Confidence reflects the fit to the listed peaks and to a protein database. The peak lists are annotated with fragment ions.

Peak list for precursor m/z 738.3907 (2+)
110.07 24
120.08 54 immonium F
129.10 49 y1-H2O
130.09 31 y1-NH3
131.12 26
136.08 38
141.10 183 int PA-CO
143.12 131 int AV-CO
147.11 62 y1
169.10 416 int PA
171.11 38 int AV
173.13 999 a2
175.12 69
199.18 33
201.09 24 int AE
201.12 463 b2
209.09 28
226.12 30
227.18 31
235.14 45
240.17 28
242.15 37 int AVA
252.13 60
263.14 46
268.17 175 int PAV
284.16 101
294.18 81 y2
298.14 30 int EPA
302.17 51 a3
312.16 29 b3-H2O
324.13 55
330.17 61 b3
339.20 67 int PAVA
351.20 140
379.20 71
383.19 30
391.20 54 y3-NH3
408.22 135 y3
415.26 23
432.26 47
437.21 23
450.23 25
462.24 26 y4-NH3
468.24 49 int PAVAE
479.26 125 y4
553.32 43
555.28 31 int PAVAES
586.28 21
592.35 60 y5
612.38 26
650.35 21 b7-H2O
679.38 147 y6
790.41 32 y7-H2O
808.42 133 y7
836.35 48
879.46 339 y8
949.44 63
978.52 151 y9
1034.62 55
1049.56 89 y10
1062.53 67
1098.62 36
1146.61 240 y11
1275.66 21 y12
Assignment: SIEPAVAESLANFK
Match confidence: near certain
Theoretical neutral mass: 1474.7668 Da
Bonds covered: 12 of 13
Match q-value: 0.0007

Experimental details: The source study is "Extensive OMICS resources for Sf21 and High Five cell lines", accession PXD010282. Species listed for the study: Spodoptera frugiperda and Trichoplusia ni. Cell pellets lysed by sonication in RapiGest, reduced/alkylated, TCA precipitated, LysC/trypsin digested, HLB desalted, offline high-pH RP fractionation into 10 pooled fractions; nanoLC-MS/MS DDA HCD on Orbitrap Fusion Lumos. Experimental condition: strain: Sf21; material: cells; extract: tryptic peptides, high pH reversed-phase prefractionated; method: MaxQuant Andromeda peak list, HCD FTMS. Proteolytic enzyme: trypsin. Peaks come from MaxQuant's processed lists, in which most multiply charged fragments are given as 1+.